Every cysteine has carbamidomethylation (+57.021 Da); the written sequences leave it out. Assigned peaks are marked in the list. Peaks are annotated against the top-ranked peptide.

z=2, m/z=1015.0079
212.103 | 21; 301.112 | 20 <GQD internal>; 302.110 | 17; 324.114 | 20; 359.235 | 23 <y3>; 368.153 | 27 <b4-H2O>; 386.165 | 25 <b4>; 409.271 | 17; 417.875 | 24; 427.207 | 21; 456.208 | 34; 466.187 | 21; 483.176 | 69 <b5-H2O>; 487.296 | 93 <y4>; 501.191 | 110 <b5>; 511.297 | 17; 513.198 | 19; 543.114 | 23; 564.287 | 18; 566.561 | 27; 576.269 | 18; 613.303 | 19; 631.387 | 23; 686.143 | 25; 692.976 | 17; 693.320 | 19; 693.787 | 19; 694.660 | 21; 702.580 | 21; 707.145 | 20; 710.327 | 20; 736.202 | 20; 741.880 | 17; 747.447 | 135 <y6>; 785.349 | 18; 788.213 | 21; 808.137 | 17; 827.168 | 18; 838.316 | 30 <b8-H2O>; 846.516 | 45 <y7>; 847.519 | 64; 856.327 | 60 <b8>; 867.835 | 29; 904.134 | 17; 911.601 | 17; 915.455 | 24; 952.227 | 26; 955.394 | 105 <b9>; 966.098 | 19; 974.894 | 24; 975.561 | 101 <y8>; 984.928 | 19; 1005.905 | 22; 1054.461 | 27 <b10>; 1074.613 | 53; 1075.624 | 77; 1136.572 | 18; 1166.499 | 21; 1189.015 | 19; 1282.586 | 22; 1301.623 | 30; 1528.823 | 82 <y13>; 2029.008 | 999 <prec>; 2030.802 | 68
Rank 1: EAGQDPEEVVEVFLQALR
Reliability: very strong, 99%
Mods: none
Chemical formula: C89H141N23O31
Precursor mass error: -7.5 ppm
Explained intensity: 62%
Cleavages seen: 9 of 17
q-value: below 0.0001
From protein: Hydroxysteroid (17-beta) dehydrogenase 1 (HSD17B1, Q1JQD0)
Protein positions: 229-246
Order not fixed by the main ion series: E1-Q4, P6-E8, F13-L14, A16-R18

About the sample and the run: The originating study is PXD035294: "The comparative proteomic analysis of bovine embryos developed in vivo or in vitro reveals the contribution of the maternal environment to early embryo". organism=Bos taurus. Sample details: material: pool of 4 embryos; time: 4-6 cell stage. Digestion of the proteins employed trypsin. Spectra from timsTOF.